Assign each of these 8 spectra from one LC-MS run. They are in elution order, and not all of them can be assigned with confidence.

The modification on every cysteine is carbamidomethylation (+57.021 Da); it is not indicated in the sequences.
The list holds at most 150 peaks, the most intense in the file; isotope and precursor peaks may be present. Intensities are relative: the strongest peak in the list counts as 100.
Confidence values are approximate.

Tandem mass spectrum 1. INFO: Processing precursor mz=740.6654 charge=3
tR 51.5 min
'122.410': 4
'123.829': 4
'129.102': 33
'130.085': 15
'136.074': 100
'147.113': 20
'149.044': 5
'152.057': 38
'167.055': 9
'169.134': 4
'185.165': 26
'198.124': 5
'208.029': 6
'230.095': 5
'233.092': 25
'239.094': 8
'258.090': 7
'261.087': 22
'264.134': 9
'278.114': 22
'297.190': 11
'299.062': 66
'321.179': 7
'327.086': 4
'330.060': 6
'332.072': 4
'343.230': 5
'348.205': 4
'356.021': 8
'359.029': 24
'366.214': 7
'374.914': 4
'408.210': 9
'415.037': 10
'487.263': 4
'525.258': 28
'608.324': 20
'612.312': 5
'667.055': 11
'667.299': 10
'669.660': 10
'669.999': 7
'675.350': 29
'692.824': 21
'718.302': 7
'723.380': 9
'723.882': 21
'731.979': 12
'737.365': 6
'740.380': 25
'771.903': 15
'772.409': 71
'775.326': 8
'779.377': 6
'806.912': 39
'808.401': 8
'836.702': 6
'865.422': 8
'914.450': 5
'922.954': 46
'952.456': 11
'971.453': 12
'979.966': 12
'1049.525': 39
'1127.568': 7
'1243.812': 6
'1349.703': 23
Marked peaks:
imm. Y: 136.07
y18-H3PO4++: 922.95
y1-H2O: 129.10
y10++: 525.26
b2-NH3: 261.09
b2: 278.11
y1: 147.11
y6: 608.32
y1-NH3: 130.09
y19-H3PO4++: 979.97
y9: 952.46
y4: 408.21
y8: 865.42
y3: 321.18
y7: 737.37
Putative IDs: {"YNTEGRVS(+79.97)PSPSQESLSSSK": "80%", "YNTEGRVSPS(+79.97)PSQESLSSSK": "15%", "YNT(+79.97)EGRVSPSPSQESLSSSK": "5%"}
Same sequence; the site is what is uncertain.
Taxon: Homo sapiens
Precursor neutral mass: 2218.974 Da

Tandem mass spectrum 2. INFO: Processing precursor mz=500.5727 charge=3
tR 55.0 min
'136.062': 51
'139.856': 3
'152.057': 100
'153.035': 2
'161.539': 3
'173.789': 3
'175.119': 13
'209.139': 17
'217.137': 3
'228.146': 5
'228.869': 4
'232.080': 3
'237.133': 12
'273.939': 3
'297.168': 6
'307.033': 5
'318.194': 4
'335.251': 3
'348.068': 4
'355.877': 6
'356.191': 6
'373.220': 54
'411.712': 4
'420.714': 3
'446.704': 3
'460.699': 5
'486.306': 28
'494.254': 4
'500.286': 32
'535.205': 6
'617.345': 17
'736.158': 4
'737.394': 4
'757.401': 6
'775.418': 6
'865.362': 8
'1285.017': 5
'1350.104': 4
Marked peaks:
y3: 373.22
y4: 486.31
y5: 617.35
y1: 175.12
b9-H2O: 865.36
b5-H2O: 535.21
y7-H2O: 757.40
y7: 775.42
y3-NH3: 356.19
b3-H3PO4: 297.17
b2: 228.15
Putative IDs: {"RAS(+79.97)GTTAGTMLPTR": "80%", "RASGTT(+79.97)AGTMLPTR": "10%", "RASGT(+79.97)TAGTMLPTR": "10%"}
Same sequence; the site is what is uncertain.
Taxon: Homo sapiens
Precursor neutral mass: 1498.696 Da

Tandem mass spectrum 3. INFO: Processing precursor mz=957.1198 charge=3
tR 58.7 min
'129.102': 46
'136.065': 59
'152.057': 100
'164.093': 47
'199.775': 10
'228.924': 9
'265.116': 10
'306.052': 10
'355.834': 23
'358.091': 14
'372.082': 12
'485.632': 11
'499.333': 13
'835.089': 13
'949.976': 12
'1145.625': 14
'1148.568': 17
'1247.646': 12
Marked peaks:
y1-H2O: 129.10
b12: 1148.57
y4: 499.33
b13: 1247.65
Putative IDs: {"KVTGTEGSSSTLVDYTSTSSTGGS(+79.97)PVRK": "30%", "KVTGTEGSSSTLVDYTSTSS(+79.97)TGGSPVRK": "5%"}
Same sequence; the site is what is uncertain.
Precursor neutral mass: 2868.338 Da

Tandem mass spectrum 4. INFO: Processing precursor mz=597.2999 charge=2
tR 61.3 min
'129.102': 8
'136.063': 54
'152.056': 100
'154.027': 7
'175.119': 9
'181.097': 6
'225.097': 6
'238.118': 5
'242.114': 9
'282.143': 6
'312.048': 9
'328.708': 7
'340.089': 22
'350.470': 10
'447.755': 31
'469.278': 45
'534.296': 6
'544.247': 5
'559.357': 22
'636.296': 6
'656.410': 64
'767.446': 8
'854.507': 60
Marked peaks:
y6: 656.41
y8: 854.51
y9-H3PO4++: 469.28
b3: 340.09
y5: 559.36
b3-H3PO4: 242.11
y1: 175.12
y6++: 328.71
Putative IDs: {"SAT(+79.97)PTPTVIAR": "90%", "S(+79.97)ATPTPTVIAR": "10%"}
Same sequence; the site is what is uncertain.
Mods: phosphorylation on T3
Precursor mass error: -0.0 ppm
Taxon: Homo sapiens
Precursor neutral mass: 1192.585 Da
Order taken from the database: S1-T3, P4-T5, T7-A10

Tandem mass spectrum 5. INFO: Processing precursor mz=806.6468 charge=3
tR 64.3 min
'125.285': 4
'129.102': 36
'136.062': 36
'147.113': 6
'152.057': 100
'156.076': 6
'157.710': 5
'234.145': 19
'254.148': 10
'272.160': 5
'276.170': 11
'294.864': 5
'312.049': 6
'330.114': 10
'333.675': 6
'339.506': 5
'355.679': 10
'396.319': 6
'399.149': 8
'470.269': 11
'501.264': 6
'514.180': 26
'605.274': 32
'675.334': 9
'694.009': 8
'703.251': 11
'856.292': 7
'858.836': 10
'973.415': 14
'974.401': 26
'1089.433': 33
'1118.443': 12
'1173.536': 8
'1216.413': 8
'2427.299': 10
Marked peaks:
y1-H2O: 129.10
y9: 1089.43
b5-H3PO4: 605.27
int PGDED: 514.18
y8: 974.40
y2: 234.15
b10-H3PO4: 1118.44
b5: 703.25
b2: 276.17
y4: 470.27
int EPGD: 399.15
b10: 1216.41
y1: 147.11
Putative IDs: {"KFS(+79.97)MEPGDEDLDCDNDHVSK": "90%"}
Mods: phosphorylation on S3
Precursor mass error: -0.1 ppm
Taxon: Homo sapiens
Precursor neutral mass: 2416.919 Da
Order taken from the database: K1-F2, S3-E5, P6-D10, C13-D16, H17-V18

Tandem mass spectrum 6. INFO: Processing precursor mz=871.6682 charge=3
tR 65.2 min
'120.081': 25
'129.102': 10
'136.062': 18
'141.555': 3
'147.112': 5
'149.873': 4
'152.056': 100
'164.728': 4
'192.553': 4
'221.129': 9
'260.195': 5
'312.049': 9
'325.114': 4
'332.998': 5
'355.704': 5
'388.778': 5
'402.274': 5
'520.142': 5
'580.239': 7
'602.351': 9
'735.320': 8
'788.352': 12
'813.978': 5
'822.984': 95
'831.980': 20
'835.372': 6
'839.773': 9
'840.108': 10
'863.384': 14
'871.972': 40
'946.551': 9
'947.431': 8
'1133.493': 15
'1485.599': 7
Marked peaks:
imm. F: 120.08
y11: 1133.49
b7: 863.38
y1-H2O: 129.10
y6: 602.35
a2: 221.13
b6: 735.32
y9: 947.43
y4: 402.27
y1: 147.11
y2: 260.20
Putative IDs: {"FTDKDQQPS(+79.97)GS(+79.97)EGEDDDAEAALK": "90%"}
Mods: phosphorylation on S9 and phosphorylation on S11
Precursor mass error: -0.5 ppm
Taxon: Homo sapiens
Precursor neutral mass: 2611.983 Da
Order taken from the database: F1-Q6, P8-E12, G13-E14, A18-E19

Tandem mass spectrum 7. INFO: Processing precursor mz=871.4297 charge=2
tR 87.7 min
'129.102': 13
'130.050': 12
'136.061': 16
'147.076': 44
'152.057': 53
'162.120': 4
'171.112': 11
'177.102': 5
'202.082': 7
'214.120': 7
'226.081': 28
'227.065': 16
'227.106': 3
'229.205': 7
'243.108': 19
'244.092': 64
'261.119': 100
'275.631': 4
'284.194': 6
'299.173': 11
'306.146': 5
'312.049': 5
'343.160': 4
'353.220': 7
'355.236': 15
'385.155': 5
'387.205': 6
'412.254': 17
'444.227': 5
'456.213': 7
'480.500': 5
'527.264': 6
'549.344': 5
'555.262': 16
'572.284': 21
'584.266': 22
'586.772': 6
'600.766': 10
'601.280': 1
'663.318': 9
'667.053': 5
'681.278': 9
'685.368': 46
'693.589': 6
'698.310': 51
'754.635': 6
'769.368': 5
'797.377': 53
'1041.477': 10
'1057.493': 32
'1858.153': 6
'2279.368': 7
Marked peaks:
y2: 261.12
y2-NH3: 244.09
b6: 685.37
y1: 147.08
y10: 1057.49
int PSDGVQ: 584.27
b5: 572.28
y2-H2O: 243.11
b4: 412.25
b5-NH3: 555.26
y1-NH3: 130.05
int GLQ: 299.17
b2: 171.11
int NV: 214.12
b3: 284.19
y3-NH3: 343.16
Putative IDs: {"LGLQCLPSDGVQNVNQ": "90%"}
Mods: only the fixed ones
Precursor mass error: -0.9 ppm
Taxon: Homo sapiens
Precursor neutral mass: 1740.845 Da
Order taken from the database: L1-G2, P7-V14

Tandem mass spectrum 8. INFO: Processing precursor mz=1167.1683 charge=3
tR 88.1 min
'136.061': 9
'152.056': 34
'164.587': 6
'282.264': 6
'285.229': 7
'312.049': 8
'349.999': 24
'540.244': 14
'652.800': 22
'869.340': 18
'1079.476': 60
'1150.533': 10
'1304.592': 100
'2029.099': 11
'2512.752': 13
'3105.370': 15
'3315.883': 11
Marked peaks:
y11: 1304.59
y8: 1079.48
y11++: 652.80
y6: 869.34
y8++: 540.24
y9: 1150.53
Putative IDs: {"NGEAEVS(+79.97)PTAGAEAVSGGGSGTGATPGAPLCCTLCR": "35%", "NGEAEVSPTAGAEAVS(+79.97)GGGSGTGATPGAPLCCTLCR": "5%", "NGEAEVSPTAGAEAVSGGGS(+79.97)GTGATPGAPLCCTLCR": "5%", "NGEAEVSPTAGAEAVSGGGSGTGAT(+79.97)PGAPLCCTLCR": "5%"}
Same sequence; the site is what is uncertain.
Precursor neutral mass: 3498.483 Da

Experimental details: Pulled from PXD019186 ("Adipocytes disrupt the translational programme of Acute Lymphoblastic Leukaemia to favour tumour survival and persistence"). Organism of origin: Homo sapiens. Conditions of this sample: strain: Nalm-6; material: leukaemia cells isolated from co-culture; health: acute lymphoblastic leukaemia; medium: RPMI 1640 with 10% FBS; extract: phosphopeptides (TiO2 enrichment). Digestion: trypsin. Data acquired on Q Exactive.